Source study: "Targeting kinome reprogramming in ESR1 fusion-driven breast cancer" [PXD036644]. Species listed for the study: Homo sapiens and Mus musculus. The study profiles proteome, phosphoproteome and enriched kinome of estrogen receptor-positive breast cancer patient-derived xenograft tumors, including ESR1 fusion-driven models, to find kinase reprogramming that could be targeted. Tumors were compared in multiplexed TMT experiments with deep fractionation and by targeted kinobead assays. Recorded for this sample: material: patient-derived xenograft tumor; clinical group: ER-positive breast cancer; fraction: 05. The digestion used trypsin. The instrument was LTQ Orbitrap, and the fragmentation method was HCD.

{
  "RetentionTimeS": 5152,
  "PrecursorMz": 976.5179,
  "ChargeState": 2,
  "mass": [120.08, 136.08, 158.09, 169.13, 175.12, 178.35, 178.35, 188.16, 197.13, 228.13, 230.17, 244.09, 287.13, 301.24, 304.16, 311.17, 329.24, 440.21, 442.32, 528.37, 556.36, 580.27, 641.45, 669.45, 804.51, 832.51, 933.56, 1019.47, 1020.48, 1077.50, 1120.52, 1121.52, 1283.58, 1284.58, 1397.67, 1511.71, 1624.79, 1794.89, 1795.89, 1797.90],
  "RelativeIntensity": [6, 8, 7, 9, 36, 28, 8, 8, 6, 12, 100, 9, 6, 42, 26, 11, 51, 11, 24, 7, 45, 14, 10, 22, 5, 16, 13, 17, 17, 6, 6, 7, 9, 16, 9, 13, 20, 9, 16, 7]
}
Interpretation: [TMT6plex]-VLNLYTPVNEFEER, probability 0.99
PTMs: a TMT 6/10/11-plex tag on the N-terminus
Elemental formula: C86[13C]4H139N20[15N]O27
Precursor mass error: -2.1 ppm
Intensity explained: 80%
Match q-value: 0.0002
Neutral mass: 1951.021 Da
Order taken from the database: P7-E10, F11-E12
Fragment matches:
230.17 → tag ion
329.24 → b1
556.36 → b3
301.24 → a1
175.12 → y1
304.16 → y2
442.32 → b2
669.45 → b4
1020.48 → y8 isotope
1019.47 → y8
832.51 → b5
580.27 → y4
933.56 → b6
228.13 → int LN
440.21 → int PVNE
311.17 → int PVN
641.45 → a4
244.09 → int NE
169.13 → int PV-CO
1283.58 → y10
136.08 → immonium Y
158.09 → y1-NH3
528.37 → a3
1121.52 → y9 isotope
1120.52 → y9
287.13 → y2-NH3
197.13 → int PV
120.08 → immonium F
804.51 → a5